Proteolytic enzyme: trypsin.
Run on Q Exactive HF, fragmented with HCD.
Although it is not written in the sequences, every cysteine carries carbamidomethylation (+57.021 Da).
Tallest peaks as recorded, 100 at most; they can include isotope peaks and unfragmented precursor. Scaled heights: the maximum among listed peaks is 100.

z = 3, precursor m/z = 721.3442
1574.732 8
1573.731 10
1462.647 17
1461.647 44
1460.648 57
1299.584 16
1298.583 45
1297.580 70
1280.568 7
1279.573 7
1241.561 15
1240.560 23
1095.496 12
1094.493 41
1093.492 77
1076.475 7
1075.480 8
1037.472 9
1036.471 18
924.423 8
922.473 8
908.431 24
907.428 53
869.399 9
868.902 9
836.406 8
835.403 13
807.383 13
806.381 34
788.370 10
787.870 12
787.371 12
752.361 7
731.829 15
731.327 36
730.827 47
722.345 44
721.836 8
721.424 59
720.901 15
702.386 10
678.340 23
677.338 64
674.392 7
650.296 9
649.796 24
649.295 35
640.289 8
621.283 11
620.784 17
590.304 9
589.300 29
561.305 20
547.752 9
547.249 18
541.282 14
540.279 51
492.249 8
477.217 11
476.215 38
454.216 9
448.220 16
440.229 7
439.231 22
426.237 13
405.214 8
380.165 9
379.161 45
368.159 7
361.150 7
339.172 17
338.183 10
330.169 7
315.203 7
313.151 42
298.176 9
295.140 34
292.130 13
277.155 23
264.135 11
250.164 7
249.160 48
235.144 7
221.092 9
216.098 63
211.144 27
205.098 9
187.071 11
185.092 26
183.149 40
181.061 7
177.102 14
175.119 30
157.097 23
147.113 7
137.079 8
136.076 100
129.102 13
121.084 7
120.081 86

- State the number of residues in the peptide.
  18 residues long.

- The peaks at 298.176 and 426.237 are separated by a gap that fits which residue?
  Delta = 128.061; match: glutamine (Q) (residue mass 128.059).

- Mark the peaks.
  175.119 is y1+, 338.183 is y2+, 439.231 is y3+, 540.279 is y4+, 677.338 is y5+, 339.172 is y5++, 806.381 is y6+, 907.428 is y7+, 454.216 is y7++, 1036.471 is y8+, 1093.492 is y9+, 547.249 is y9++, 1240.560 is y10+, 620.784 is y10++, 1297.580 is y11+, 649.295 is y11++, 1460.648 is y12+, 730.827 is y12++, 1573.731 is y13+, 787.371 is y13++, 868.902 is y14++, 211.144 is b2+, 298.176 is b3+, 426.237 is b4+, 589.300 is b5+, 702.386 is b6+, 922.473 is b8+, 330.169 is y5-H2O++, 1075.480 is y9-H2O+, 1279.573 is y11-H2O+, 640.289 is y11-H2O++, 924.423 is y15-NH3++, 183.149 is a2+, 561.305 is a5+, 674.392 is a6+, 157.097 is internal PS-CO, 177.102 is internal GF-CO, 185.092 is internal PS, 187.071 is internal GE, 205.098 is internal GF, 216.098 is internal SQ, 221.092 is internal YG, 249.160 is internal YI-CO, 264.135 is internal QY-CO, 277.155 is internal YI, 292.130 is internal QY, 295.140 is internal PSQ-H2O, 313.151 is internal PSQ, 361.150 is internal SQY-H2O, 368.159 is internal YGF, 379.161 is internal SQY, 405.214 is internal QYI, 476.215 is internal PSQY, 492.249 is internal SQYI, 752.361 is internal PSQYIY, 120.081 is imm(F), 136.076 is imm(Y), 121.084 is imm(F) isotope, 137.079 is imm(Y) isotope, 250.164 is internal YI-CO isotope, 380.165 is internal SQY isotope, 477.217 is internal PSQY isotope, 541.282 is y4+ isotope, 547.752 is y9++ isotope, 590.304 is b5+ isotope, 621.283 is y10++ isotope, 649.796 is y11++ isotope, 650.296 is y11++ 2nd isotope, 678.340 is y5+ isotope, 731.327 is y12++ isotope, 731.829 is y12++ 2nd isotope, 787.870 is y13++ isotope, 788.370 is y13++ 2nd isotope, 807.383 is y6+ isotope, 869.399 is y14++ isotope, 908.431 is y7+ isotope, 1037.472 is y8+ isotope, 1076.475 is y9-H2O+ isotope, 1094.493 is y9+ isotope, 1095.496 is y9+ 2nd isotope, 1241.561 is y10+ isotope, 1280.568 is y11-H2O+ isotope, 1298.583 is y11+ isotope, 1299.584 is y11+ 2nd isotope, 1461.647 is y12+ isotope, 1462.647 is y12+ 2nd isotope, 1574.732 is y13+ isotope

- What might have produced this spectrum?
  LPSQYIYGFGETEHTTYR
ID confidence: 0.99

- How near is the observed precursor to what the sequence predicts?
  The calculated m/z equals 721.3445; accordingly, the error equals -0.4 ppm.